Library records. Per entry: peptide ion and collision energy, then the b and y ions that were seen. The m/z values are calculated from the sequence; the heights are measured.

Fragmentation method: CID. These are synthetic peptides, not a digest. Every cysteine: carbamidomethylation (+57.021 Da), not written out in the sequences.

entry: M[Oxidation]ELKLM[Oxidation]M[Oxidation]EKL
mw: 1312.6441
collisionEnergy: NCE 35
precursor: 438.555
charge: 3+
ms2:
  132.102: 15  # y1
  195.123: 4  # y3²⁺
  260.197: 10  # y2
  268.641: 2  # y4²⁺
  277.085: 11  # b2
  316.178: 2  # b5²⁺
  342.159: 5  # y5²⁺
  389.239: 15  # y3
  390.169: 20  # b3
  398.701: 7  # y6²⁺
  462.748: 51  # y7²⁺
  463.213: 33  # b7²⁺
  518.264: 4  # b4
  519.290: 100  # y8²⁺
  527.734: 6  # b8²⁺
  536.275: 11  # y4
  583.812: 33  # y9²⁺
  591.782: 22  # b9²⁺
  631.348: 3  # b5
  683.310: 2  # y5
  778.384: 2  # b6
  796.394: 3  # y6
  925.419: 1  # b7
  1037.573: 1  # y8
  1054.462: 1  # b8

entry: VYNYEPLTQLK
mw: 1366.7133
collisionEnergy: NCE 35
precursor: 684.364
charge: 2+
ms2:
  260.197: 2  # y2
  263.139: 8  # b2
  350.224: 1  # y6²⁺
  377.182: 15  # b3
  388.255: 3  # y3
  414.745: 1  # y7²⁺
  489.303: 9  # y4
  496.277: 1  # y8²⁺
  540.245: 13  # b4
  553.298: 14  # y9²⁺
  602.387: 2  # y5
  634.830: 12  # y10²⁺
  669.288: 33  # b5
  699.440: 100  # y6
  766.341: 1  # b6
  828.483: 53  # y7
  879.425: 4  # b7
  980.472: 3  # b8
  991.546: 36  # y8
  1105.589: 52  # y9
  1108.531: 3  # b9
  1221.615: 6  # b10
  1268.652: 1  # y10

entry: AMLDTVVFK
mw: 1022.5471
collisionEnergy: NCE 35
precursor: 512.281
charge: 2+
ms2:
  147.113: 1  # y1
  203.085: 24  # b2
  294.181: 7  # y2
  297.186: 1  # y5²⁺
  316.169: 7  # b3
  393.250: 5  # y3
  411.242: 9  # y7²⁺
  431.196: 4  # b4
  476.762: 10  # y8²⁺
  492.318: 4  # y4
  532.244: 2  # b5
  593.366: 6  # y5
  631.312: 3  # b6
  708.393: 30  # y6
  730.380: 4  # b7
  821.477: 100  # y7
  877.449: 3  # b8
  952.517: 1  # y8

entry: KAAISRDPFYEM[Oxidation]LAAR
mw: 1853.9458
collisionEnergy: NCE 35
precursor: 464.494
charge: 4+
ms2:
  136.092: 2  # b3²⁺
  159.100: 1  # y3²⁺
  175.119: 5  # y1
  200.139: 1  # b2
  209.803: 1  # b6³⁺
  215.642: 3  # y4²⁺
  236.150: 1  # b5²⁺
  246.156: 20  # y2
  248.145: 1  # b7³⁺
  271.176: 1  # b3
  280.496: 1  # b8³⁺
  289.160: 21  # y5²⁺
  314.200: 1  # b6²⁺
  317.193: 62  # y3
  329.519: 1  # b9³⁺
  353.681: 9  # y6²⁺
  371.714: 4  # b7²⁺
  383.873: 4  # b10³⁺
  384.261: 4  # b4
  420.240: 4  # b8²⁺
  426.887: 15  # b11³⁺
  430.277: 58  # y4
  435.213: 5  # y7²⁺
  471.293: 2  # b5
  475.899: 91  # b12³⁺
  491.238: 1  # y12³⁺
  493.775: 79  # b9²⁺
  513.594: 21  # b13³⁺
  528.933: 3  # y13³⁺
  537.273: 18  # b14³⁺
  552.612: 2  # y14³⁺
  557.273: 4  # y9²⁺
  560.952: 4  # b15³⁺
  575.306: 96  # b10²⁺
  577.313: 26  # y5
  614.787: 1  # y10²⁺
  627.394: 1  # b6
  639.828: 70  # b11²⁺
  706.355: 5  # y6
  713.345: 100  # b12²⁺
  736.354: 1  # y12²⁺
  742.421: 1  # b7
  769.887: 18  # b13²⁺
  805.406: 1  # b14²⁺
  828.414: 1  # y14²⁺
  839.473: 1  # b8
  863.933: 1  # y15²⁺
  869.419: 1  # y7
  986.542: 1  # b9
  1016.487: 1  # y8

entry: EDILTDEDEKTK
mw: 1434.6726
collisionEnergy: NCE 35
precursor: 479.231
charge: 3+
ms2:
  147.113: 1  # y1
  245.077: 2  # b2
  248.160: 1  # y2
  253.153: 1  # y4²⁺
  310.666: 2  # y5²⁺
  375.187: 7  # y6²⁺
  376.255: 1  # y3
  432.701: 75  # y7²⁺
  471.245: 1  # b4
  483.225: 28  # y8²⁺
  505.298: 3  # y4
  539.767: 100  # y9²⁺
  572.293: 1  # b5
  594.767: 1  # b10²⁺
  596.309: 12  # y10²⁺
  620.325: 31  # y5
  645.291: 1  # b11²⁺
  653.822: 5  # y11²⁺
  687.320: 1  # b6
  749.368: 7  # y6
  816.362: 1  # b7
  864.395: 1  # y7
  931.389: 1  # b8
  965.442: 1  # y8